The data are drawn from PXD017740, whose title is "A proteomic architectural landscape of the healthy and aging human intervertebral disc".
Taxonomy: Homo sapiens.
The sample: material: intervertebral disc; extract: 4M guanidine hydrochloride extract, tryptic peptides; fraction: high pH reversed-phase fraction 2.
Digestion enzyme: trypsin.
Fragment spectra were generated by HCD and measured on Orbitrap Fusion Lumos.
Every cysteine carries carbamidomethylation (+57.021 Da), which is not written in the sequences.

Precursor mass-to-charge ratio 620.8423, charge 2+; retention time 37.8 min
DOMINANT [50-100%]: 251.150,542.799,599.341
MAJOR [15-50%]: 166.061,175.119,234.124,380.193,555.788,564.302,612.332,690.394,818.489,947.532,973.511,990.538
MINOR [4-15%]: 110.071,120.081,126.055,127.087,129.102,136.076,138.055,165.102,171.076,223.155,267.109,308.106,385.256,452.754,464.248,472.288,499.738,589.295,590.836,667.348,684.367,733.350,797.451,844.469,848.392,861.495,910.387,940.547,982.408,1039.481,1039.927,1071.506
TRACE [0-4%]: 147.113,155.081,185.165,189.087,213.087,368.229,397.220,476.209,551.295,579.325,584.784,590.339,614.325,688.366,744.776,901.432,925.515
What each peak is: 175.119 is y1 +R, 385.256 is y3 +PL, 472.288 is y4 +S, 690.394 is y6 +AF, 861.495 is y7 +K(+43.01), 990.538 is y8 +E, 564.302 is y9(2+) +H, 251.150 is b2 +IH, 380.193 is b3 +E, 551.295 is b4 +K(+43.01), 368.229 is y3-NH3, 844.469 is y7-NH3, 973.511 is y8-NH3, 555.788 is y9-NH3(2+), 223.155 is a2, 612.332 is parent-NH3(2+), 267.109 is int HE, 110.071 is imm. H, 120.081 is imm. F
Assignment: IHEK(+43.01)AFSPLR (highly likely)
Modified residues: carbamylation on K4
Formula: C56H89N17O15
Theoretical neutral mass: 1239.6724 Da
Precursor error: -1.9 ppm
Backbone bonds with an ion: 7 of 9
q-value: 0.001
Protein match: Biglycan (BGN, P21810)
Protein positions: 129-138
Protein's organism: Homo sapiens
Residues whose order the peaks leave open: A5-F6, P8-L9